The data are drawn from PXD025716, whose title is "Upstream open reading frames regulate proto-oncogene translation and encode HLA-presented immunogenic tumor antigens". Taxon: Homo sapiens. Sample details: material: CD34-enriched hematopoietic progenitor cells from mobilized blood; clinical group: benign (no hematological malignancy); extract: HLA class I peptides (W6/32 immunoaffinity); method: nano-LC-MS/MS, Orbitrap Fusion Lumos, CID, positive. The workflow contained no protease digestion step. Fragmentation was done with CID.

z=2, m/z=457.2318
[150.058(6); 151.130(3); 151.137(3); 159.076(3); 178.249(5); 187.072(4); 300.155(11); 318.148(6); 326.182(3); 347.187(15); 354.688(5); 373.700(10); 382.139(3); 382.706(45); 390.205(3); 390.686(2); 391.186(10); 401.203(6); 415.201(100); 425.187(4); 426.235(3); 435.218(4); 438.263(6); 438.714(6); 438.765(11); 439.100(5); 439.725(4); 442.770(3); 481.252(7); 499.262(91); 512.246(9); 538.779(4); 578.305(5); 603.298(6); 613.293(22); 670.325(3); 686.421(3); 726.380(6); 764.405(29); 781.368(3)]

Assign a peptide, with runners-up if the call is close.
{"SRGPTPPAM": 0.99}

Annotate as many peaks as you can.
y4 = 415.201; b5 = 499.262; b8²⁺ = 382.706; b8 = 764.405; b7²⁺ = 347.187; b8-H2O²⁺ = 373.700; b5-H2O = 481.252; y1 = 150.058; y3 = 318.148; b6-H2O = 578.305; y7 = 670.325

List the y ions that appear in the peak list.
y1, y3, y4 and y7.